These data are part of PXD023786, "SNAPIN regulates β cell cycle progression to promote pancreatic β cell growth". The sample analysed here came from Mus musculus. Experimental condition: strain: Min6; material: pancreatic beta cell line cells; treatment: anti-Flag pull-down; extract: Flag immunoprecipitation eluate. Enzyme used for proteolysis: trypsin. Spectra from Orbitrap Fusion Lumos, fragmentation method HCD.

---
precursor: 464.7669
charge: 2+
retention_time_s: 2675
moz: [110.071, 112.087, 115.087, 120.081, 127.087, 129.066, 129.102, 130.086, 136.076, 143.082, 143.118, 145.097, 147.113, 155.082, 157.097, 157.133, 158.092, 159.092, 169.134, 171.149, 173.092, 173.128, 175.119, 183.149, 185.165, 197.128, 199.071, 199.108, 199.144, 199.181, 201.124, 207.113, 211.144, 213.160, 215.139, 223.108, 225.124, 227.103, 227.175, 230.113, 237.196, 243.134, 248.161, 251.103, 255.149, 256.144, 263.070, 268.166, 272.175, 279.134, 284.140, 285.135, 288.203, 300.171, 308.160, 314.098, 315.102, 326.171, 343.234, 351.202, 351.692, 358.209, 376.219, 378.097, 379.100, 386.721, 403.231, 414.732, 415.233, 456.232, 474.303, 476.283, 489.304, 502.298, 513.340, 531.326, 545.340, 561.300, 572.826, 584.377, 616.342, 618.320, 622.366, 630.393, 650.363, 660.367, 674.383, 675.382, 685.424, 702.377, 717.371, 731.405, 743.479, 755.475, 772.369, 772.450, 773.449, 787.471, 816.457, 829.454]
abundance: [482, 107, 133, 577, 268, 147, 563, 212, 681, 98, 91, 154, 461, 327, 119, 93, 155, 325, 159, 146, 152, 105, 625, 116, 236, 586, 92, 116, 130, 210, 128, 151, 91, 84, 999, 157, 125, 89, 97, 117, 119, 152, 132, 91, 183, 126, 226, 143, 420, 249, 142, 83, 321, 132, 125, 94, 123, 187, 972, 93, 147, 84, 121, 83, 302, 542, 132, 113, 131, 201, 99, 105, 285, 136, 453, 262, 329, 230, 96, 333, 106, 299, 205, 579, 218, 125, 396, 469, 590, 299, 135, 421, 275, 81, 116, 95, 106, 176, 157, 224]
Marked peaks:
129.10,a2
386.72,y6²⁺
675.38,y5
147.11,y1
159.09,Imm-W
489.30,y4
829.45,y7
130.09,y1-NH3
248.16,y2
415.23,y7²⁺
376.22,y3
157.10,b2
358.21,y3-H2O
Likeliest peptide: VGPWIQTK
Estimated probability: 99%
Other contenders: n/a
Precursor mass error: +1.6 ppm
Explained intensity: 16%
Observed mass: 927.519 Da